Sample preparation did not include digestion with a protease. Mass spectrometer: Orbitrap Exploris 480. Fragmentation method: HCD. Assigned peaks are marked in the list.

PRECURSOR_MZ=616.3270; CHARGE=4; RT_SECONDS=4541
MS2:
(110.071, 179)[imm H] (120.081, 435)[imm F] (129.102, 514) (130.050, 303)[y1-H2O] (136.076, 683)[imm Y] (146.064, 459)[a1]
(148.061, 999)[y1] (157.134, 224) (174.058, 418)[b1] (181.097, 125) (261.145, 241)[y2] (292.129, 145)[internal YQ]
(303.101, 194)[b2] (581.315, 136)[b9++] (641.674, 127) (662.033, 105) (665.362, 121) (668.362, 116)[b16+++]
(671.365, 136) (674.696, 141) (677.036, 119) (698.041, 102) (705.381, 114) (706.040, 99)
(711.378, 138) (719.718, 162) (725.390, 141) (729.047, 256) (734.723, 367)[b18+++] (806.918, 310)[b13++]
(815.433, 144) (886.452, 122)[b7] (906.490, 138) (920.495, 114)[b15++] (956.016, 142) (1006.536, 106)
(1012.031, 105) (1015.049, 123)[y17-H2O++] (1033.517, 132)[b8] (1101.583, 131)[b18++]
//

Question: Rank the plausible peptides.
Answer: [Acetyl]-MEIIRSNFKSNLHKVYQAIE [very strong]

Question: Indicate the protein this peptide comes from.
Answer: Poly(A)-specific ribonuclease PARN (PARN, O95453, Homo sapiens), residues 1 to 20.

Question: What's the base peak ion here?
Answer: Identity of m/z 148.061: y1 - the last residue (E), charge 1+.

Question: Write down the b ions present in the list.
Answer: b1, b2, b7, b8, b9, b13, b15, b16 and b18.